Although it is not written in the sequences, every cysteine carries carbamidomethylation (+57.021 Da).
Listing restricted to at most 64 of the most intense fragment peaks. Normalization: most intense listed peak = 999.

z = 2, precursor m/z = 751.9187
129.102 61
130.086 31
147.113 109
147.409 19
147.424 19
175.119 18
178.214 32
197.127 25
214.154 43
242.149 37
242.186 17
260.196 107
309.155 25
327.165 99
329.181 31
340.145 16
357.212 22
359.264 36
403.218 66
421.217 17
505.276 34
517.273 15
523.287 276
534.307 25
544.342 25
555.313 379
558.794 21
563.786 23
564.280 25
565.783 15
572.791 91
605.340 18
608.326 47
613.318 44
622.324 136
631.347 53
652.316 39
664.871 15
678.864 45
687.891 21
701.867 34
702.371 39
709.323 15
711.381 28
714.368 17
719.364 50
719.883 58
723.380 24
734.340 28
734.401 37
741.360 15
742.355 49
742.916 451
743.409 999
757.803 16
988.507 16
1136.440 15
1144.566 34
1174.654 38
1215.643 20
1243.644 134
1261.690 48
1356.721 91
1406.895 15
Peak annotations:
147.113 → y1+ +K
260.196 → y2+ +L
359.264 → y3+ +V
544.342 → y5+ +GQ
1174.654 → y10+
1261.690 → y11+ +S
631.347 → y11++
687.891 → y12++ +L
242.149 → b2+ +QL
329.181 → b3+ +S
1144.566 → b10+
572.791 → b10++
1243.644 → b11+ +V
622.324 → b11++
1356.721 → b12+ +L
678.864 → b12++
129.102 → y1-H2O+
130.086 → y1-NH3+
242.186 → y2-H2O+
421.217 → b7-NH3++
563.786 → b10-H2O++
564.280 → b10-NH3++
613.318 → b11-H2O++
214.154 → a2+
1215.643 → a11+
742.916 → prec-H2O++
743.409 → prec-NH3++
Proposed peptides:
  QLSPFRETGQVLK (confident)
Modified residues: none
Elemental formula: C67H111N19O20
Order taken from the database: P4-T8, G9-Q10

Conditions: Sample conditions: run type: standard. Peptides were fragmented with HCD. Sample: chemically synthesised peptides.